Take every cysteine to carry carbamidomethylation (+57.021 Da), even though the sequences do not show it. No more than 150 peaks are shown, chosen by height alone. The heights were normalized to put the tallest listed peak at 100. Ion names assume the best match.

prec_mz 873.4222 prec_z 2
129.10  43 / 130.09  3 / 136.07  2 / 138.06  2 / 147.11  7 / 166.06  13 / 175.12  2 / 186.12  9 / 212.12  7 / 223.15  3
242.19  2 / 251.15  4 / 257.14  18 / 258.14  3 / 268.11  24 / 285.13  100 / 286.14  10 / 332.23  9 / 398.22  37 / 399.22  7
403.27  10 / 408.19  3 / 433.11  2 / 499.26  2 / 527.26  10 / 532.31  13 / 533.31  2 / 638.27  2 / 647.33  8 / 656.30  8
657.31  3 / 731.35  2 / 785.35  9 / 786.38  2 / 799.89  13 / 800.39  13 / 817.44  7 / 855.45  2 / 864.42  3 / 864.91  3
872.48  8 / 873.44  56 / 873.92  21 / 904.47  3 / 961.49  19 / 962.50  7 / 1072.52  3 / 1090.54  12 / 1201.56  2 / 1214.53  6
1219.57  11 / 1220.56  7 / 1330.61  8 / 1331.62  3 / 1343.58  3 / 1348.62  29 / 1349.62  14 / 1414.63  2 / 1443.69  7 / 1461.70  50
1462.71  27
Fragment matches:
m/z 147.11: y1+
m/z 332.23: y3+
m/z 403.27: y4+
m/z 532.31: y5+
m/z 647.33: y6+
m/z 817.44: y8+
m/z 904.47: y9+
m/z 961.49: y10+
m/z 1090.54: y11+
m/z 1219.57: y12+
m/z 1348.62: y13+
m/z 1461.70: y14+
m/z 731.35: y14++
m/z 799.89: y15++
m/z 285.13: b2+
m/z 398.22: b3+
m/z 527.26: b4+
m/z 656.30: b5+
m/z 785.35: b6+
m/z 1214.53: b11+
m/z 1343.58: b12+
m/z 129.10: y1-H2O+
m/z 130.09: y1-NH3+
m/z 1072.52: y11-H2O+
m/z 1201.56: y12-H2O+
m/z 1330.61: y13-H2O+
m/z 1443.69: y14-H2O+
m/z 257.14: a2+
m/z 864.42: p-H2O++
m/z 864.91: p-NH3++
m/z 186.12: int(GK)
m/z 223.15: int(HL-CO)
m/z 251.15: int(HL)
m/z 258.14: int(SGL)
m/z 286.14: int(GLD)
m/z 399.22: b3+ iso1
m/z 533.31: y5+ iso1
m/z 657.31: b5+ iso1
m/z 800.39: y15++ iso1
m/z 962.50: y10+ iso1
m/z 1331.62: y13-H2O+ iso1
m/z 1349.62: y13+ iso1
m/z 1462.71: y14+ iso1
First choice: FHLEEEGSGLDEAGKK
Match probability: 99%
Mods: none
Monoisotopic mass: 1744.8268 Da
Precursor mass error: +1.7 ppm
Backbone bonds with an ion: 13 of 15
Source protein: Phosphoglycerate kinase (DPMN_103136, A0A9D4H9A4)
Neutral mass: 1744.830 Da
Order not fixed by the main ion series: G9-L10, G14-K15

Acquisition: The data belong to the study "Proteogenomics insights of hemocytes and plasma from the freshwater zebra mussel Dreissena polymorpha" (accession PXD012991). The sample was obtained from Dreissena polymorpha. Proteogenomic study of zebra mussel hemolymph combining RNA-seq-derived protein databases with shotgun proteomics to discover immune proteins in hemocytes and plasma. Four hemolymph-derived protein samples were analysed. Proteins were cut into peptides with trypsin. Instrument = Q Exactive.